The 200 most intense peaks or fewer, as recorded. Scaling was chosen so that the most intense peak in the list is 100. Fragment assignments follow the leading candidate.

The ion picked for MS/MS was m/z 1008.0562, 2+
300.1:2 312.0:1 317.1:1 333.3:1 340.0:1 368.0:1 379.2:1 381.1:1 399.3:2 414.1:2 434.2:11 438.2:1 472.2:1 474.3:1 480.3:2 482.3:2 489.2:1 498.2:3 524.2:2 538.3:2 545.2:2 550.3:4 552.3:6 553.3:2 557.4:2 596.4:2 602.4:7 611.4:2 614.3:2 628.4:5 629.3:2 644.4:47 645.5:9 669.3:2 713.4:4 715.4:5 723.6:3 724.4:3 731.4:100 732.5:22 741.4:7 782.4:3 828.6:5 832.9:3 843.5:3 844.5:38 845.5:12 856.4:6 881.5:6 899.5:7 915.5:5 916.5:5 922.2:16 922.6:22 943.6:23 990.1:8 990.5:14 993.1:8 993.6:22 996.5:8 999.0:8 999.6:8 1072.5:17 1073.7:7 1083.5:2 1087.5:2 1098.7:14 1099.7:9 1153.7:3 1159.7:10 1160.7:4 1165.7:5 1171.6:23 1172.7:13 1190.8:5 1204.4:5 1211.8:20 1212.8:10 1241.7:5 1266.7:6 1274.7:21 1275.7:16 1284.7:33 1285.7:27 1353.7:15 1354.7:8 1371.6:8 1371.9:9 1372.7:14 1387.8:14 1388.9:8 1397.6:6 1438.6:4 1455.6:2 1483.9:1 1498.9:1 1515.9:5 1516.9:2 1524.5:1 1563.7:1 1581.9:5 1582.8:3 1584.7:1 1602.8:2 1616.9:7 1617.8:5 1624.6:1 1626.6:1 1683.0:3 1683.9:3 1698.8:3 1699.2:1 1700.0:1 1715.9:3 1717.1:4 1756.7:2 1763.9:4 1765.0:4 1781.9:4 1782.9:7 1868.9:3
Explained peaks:
333.3	y3 +VSK
434.2	y4 +T
644.4	y6 +PI
731.4	y7 +S
844.5	y8 +L
943.6	y9 +V
1159.7	y11 +SE
1274.7	y12 +D
1387.8	y13 +L
1515.9	y14 +Q
1616.9	y15 +T
1715.9	y16 +V
399.3	b3 +LWV
628.4	b5 +TQ
741.4	b6 +L
856.4	b7 +D
1171.6	b10 +SEV
1284.7	b11 +L
1371.9	b12 +S
1581.9	b14 +PI
1683.0	b15 +T
1781.9	b16 +V
1868.9	b17 +S
723.6	b6-H2O
724.4	b6-NH3
1153.7	b10-H2O
1266.7	b11-H2O
1353.7	b12-H2O
1763.9	b16-H2O
828.6	a7
915.5	a8
1072.5	b9 or y10
999.0	parent-H2O++
629.3	b5 M+1
645.5	y6 M+1
732.5	y7 M+1
845.5	y8 M+1
1160.7	y11 M+1
1172.7	b10 M+1
1275.7	y12 M+1
1285.7	b11 M+1
1354.7	b12-H2O M+1
1388.9	y13 M+1
1516.9	y14 M+1
1582.8	b14 M+1
1617.8	y15 M+1
1683.9	b15 M+1
1717.1	y16 M+1
Peptide: LWVTQLDSEVLSPITVSK [0.99]
Formula: C92H151N21O29
Precursor error: -0.4 ppm
Explained intensity: 63%
Precursor neutral mass: 2014.098 Da
Residues the ladder does not order: L1-W2, S8-E9, P13-I14

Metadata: This sample is of Acidithiobacillus caldus origin. The sample: material: planktonic cells. Peptides were produced with trypsin as the protease. Analysis was carried out on LTQ Orbitrap Elite. Fragment masses are of low resolution, good to about 0.5 m/z.